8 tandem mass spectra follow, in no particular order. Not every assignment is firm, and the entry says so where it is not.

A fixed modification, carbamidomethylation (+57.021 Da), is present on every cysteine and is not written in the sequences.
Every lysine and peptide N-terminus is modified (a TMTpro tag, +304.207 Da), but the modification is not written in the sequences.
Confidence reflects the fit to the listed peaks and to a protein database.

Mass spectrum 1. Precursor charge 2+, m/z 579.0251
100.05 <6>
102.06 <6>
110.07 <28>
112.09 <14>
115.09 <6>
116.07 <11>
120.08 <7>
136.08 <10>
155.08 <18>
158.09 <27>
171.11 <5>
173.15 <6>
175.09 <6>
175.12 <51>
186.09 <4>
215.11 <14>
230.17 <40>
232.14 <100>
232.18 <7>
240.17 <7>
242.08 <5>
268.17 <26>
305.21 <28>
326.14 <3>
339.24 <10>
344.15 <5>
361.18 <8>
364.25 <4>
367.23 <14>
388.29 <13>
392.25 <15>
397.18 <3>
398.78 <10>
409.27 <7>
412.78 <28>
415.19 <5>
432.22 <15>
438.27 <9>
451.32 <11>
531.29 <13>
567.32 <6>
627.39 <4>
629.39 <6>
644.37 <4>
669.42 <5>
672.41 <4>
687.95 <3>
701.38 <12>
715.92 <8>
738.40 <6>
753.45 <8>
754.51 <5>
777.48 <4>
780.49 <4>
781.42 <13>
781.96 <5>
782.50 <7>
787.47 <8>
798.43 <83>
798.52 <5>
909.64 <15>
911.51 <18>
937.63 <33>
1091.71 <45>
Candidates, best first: unidentified

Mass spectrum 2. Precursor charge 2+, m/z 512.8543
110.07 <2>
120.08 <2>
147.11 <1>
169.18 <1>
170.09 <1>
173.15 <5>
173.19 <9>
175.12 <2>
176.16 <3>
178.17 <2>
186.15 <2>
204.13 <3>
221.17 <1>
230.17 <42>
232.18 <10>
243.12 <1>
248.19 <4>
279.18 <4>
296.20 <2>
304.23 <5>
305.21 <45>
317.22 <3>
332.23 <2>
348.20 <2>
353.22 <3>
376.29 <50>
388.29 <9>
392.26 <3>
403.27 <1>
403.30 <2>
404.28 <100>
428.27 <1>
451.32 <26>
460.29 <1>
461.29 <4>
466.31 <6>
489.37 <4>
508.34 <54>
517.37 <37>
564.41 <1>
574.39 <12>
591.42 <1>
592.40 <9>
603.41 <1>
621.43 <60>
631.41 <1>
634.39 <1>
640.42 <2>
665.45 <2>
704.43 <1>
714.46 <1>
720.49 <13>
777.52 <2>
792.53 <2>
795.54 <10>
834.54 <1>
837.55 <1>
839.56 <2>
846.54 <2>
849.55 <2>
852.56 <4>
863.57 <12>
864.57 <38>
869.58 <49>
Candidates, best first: no reliable match

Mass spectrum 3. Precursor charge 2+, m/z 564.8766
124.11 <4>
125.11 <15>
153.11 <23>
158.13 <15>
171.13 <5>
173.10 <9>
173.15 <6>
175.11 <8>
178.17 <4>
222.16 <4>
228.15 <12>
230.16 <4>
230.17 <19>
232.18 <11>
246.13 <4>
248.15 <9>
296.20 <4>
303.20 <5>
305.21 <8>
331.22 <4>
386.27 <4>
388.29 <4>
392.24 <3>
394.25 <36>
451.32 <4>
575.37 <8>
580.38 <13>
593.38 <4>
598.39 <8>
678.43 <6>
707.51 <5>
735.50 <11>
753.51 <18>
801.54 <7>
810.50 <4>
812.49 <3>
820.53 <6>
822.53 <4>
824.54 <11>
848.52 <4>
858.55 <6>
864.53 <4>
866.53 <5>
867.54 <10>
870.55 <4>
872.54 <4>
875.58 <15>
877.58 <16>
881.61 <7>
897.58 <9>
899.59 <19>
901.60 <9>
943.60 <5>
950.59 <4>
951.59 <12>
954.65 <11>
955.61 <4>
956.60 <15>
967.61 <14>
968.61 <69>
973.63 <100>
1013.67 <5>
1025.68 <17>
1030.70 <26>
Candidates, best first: unknown

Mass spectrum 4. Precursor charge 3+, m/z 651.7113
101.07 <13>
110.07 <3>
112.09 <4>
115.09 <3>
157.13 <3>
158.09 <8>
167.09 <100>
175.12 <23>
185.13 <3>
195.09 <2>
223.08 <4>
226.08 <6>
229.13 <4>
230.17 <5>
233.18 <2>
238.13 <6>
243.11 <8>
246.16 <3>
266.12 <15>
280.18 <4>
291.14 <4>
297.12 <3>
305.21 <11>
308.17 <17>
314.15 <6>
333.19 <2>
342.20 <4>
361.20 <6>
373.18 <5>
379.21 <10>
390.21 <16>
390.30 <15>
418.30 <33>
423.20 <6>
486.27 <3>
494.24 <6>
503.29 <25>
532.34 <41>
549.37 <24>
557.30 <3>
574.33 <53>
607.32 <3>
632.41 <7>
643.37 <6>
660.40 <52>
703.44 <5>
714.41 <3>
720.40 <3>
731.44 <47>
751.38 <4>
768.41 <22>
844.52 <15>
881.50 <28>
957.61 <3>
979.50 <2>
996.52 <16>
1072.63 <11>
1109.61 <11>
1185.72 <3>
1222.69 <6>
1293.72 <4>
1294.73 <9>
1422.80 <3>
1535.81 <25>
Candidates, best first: none found

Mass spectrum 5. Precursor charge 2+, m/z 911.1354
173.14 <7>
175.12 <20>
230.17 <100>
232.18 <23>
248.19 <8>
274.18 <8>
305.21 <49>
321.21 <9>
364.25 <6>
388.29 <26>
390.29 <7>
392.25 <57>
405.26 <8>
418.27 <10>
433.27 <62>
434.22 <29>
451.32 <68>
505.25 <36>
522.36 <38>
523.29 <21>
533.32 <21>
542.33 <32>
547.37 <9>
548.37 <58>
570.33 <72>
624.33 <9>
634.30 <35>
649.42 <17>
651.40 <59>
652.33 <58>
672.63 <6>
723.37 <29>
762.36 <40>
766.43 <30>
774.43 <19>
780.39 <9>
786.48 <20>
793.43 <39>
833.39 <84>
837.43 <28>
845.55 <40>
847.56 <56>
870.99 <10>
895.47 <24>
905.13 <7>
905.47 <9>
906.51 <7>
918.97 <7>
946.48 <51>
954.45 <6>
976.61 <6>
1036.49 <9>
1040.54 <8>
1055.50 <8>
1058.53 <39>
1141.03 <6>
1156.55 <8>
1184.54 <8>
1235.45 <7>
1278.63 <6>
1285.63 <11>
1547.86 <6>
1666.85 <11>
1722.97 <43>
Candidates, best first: unidentified

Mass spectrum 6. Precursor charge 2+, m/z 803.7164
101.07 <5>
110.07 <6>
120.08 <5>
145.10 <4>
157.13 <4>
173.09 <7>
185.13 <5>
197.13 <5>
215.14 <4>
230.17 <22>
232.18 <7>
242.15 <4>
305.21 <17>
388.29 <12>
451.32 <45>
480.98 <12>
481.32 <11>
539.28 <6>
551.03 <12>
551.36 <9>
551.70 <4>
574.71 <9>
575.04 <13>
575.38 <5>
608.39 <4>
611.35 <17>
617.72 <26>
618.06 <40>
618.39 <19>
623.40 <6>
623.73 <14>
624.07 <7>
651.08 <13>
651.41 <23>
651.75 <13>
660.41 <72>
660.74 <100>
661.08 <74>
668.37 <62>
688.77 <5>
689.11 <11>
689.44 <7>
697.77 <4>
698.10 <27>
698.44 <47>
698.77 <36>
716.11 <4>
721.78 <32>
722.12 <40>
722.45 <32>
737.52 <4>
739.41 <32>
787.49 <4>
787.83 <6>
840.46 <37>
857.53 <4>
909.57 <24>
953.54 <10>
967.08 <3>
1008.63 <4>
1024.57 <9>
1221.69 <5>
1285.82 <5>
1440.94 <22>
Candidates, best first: not identified

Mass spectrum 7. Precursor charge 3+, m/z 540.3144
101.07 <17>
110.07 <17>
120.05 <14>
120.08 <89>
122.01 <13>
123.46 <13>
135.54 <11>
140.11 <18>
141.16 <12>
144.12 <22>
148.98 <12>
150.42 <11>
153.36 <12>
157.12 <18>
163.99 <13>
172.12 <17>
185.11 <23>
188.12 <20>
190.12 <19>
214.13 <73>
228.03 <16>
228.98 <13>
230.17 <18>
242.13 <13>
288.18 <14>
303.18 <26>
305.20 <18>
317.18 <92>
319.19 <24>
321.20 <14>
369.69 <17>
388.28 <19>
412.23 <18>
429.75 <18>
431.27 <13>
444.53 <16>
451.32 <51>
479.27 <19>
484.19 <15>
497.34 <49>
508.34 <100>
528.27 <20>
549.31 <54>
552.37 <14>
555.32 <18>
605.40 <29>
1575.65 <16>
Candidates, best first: unidentified

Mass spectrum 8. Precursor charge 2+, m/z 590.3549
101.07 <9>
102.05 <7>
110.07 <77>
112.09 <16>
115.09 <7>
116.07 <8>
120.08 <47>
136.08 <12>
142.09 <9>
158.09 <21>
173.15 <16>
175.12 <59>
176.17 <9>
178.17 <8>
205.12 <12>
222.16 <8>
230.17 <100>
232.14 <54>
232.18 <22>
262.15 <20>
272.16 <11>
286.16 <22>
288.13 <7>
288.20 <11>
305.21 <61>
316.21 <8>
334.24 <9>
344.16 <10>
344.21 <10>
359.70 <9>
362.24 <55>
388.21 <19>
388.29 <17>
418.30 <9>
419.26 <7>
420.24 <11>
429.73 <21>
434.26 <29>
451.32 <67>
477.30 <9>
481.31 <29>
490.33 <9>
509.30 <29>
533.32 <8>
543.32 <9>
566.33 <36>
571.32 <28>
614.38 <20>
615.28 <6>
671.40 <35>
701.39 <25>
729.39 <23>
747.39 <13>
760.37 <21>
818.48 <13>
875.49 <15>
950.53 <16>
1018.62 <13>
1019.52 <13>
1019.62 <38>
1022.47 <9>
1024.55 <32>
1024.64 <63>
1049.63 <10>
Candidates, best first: unknown

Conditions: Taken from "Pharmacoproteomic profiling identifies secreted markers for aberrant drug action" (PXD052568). The sample under study is from Homo sapiens. The study profiled the effects of 46 drugs and 8 tool compounds with different levels of liver-injury concern on the secretome of HepaRG hepatocyte-like cells, using TMT-based proteomics. Intracellular thermal proteome profiling was used to link dysregulated mechanisms to extracellular markers. Digestion protease: trypsin.